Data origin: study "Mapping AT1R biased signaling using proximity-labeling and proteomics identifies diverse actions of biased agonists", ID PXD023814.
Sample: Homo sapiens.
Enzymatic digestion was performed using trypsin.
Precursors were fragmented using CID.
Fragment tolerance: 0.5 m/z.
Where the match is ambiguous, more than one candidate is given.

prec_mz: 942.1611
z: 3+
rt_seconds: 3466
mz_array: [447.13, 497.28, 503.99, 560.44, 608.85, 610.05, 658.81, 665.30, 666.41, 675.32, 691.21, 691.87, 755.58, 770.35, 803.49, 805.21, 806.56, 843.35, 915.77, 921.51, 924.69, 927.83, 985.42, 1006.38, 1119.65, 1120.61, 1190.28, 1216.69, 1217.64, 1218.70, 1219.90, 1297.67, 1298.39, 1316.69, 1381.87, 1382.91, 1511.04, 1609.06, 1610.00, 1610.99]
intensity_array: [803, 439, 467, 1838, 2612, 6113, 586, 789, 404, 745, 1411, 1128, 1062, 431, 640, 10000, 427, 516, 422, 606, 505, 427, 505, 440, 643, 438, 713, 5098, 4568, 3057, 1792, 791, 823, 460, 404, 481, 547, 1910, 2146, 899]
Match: [TMT6plex]-PGLPAPDELVYQVPQSTQEVSGAGR (0.99)
Monoisotopic mass: 2823.4606 Da
Matched intensity: 73%
Backbone bonds with an ion: 10 of 24
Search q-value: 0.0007
From protein: Discoidin, CUB and LCCL domain-containing protein 2 (DCBLD2, Q96PD2)
Species: Homo sapiens
Neutral mass: 2823.461 Da
Order not shown by the fragments: P1-L3, P4-A5, P6-E8, L9-V10, P14-T17, E19-V20, S21-R25
Assigned peaks:
b13^2	805.21
b10^2	610.05
y12	1216.69
y12 iso1	1217.64
y12^2	608.85
b13 iso1	1610.00
b13	1609.06
y11^2 or b9^2	560.44
b11^2	691.87
b12^2	755.58
y5	447.13
b5	665.30
y7	675.32
y8	803.49
y13^2	658.81
b24-H2O^2	1316.69
b8	1006.38
b3	497.28
b5 iso1	666.41
b11	1381.87